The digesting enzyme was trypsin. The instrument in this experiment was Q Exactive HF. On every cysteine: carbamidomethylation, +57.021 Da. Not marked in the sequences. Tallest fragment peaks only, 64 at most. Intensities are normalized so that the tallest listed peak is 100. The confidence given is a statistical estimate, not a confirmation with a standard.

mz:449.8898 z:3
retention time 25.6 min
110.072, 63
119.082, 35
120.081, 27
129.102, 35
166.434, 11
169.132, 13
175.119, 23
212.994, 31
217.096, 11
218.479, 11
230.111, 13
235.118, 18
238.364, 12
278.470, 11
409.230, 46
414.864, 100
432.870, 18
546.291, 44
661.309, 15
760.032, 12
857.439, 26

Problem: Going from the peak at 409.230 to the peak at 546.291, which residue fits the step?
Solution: That is a gap of 137.061, so it matches histidine (H) (residue mass 137.059).

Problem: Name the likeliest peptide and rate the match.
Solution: TQFNPVDHPHR
P(correct): 0.99

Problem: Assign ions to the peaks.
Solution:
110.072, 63 immonium H
119.082, 35 ?
120.081, 27 immonium F
129.102, 35 ?
166.434, 11 ?
169.132, 13 ?
175.119, 23 y(1)
212.994, 31 ?
217.096, 11 ?
218.479, 11 ?
230.111, 13 b(2)
235.118, 18 internal-HP
238.364, 12 ?
278.470, 11 ?
409.230, 46 y(3)
414.864, 100 ?
432.870, 18 ?
546.291, 44 y(4)
661.309, 15 y(5)
760.032, 12 ?
857.439, 26 y(7)

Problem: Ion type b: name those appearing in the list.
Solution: b2.